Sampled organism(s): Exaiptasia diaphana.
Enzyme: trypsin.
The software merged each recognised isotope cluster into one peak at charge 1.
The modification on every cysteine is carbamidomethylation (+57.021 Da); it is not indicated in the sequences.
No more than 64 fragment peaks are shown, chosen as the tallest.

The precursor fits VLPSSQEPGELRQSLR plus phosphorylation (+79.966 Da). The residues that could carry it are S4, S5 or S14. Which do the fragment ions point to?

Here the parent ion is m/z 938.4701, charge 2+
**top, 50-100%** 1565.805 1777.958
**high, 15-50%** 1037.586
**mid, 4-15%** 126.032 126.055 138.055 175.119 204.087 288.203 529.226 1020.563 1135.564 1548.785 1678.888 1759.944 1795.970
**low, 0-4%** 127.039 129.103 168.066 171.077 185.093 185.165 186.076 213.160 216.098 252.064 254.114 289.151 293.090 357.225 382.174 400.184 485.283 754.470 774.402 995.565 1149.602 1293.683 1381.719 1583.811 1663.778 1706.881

The site is S14, that is, VLPSSQEPGELRQS(+79.97)LR. y9 at 1135.564 and b12 at 1293.683: consistent with S14, not with S5. When tested against y9 at 1135.564 and b12 at 1293.683, the placement at S14 holds and the placement at S4 does not.

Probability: 99%
Marked peaks: y14-H3PO4 = 1565.805; y9-H3PO4 = 1037.586; y15-H3PO4 = 1678.888; y1 = 175.119; int. PSSQE = 529.226; y2 = 288.203; y9 = 1135.564; a2 = 185.165; y14 = 1663.778; y6-H3PO4 = 754.470; b2 = 213.160; y4-H3PO4 = 485.283; y12-H3PO4 = 1381.719; int. PSSQ = 400.184; y3-H3PO4 = 357.225; b12 = 1293.683